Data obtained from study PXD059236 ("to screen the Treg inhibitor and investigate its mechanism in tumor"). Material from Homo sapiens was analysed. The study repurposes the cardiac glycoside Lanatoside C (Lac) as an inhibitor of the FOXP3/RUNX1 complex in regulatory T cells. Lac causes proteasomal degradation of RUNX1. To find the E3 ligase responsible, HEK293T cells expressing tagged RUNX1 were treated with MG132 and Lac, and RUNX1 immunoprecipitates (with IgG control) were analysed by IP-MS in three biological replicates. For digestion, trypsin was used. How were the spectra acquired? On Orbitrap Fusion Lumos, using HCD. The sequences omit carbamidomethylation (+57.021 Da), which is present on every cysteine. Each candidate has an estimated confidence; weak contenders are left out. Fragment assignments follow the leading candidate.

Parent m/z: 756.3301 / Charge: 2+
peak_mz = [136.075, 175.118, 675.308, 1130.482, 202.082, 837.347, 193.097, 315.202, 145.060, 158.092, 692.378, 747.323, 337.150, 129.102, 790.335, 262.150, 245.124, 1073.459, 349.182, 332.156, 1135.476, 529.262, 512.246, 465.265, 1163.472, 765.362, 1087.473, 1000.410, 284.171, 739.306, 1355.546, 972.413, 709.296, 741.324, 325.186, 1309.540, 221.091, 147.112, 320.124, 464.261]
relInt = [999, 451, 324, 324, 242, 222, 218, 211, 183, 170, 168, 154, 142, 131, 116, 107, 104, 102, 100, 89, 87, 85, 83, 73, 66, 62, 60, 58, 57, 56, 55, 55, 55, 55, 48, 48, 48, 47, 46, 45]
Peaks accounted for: y1 (175.118) | y2 (262.150) | y3 (349.182) | y4 (512.246) | y5 (675.308) | y6 (790.335) | b2 (145.060) | b3 (202.082) | b9 (837.347) | b10 (1000.410) | b11 (1163.472) | y1-NH3 (158.092) | y2-NH3 (245.124) | y3-NH3 (332.156) | y9-NH3 (1073.459) | y10-NH3 (1130.482) | a10 (972.413) | a11 (1135.476) | prec-H2O(2+) (747.323) | GY-CO internal (193.097) | GY internal (221.091) | Imm-Y (136.075)
Peptide matches:
* SGGYGGSRDYYSSR: almost certain, 99%
PTMs: none
Molecular formula: C63H90N20O24
Calculated monoisotopic mass: 1510.6437 Da
Intensity explained: 75%
Bonds covered: 8 of 13
Neutral mass: 1510.646 Da
Order not shown by the fragments: S1-G2, Y4-R8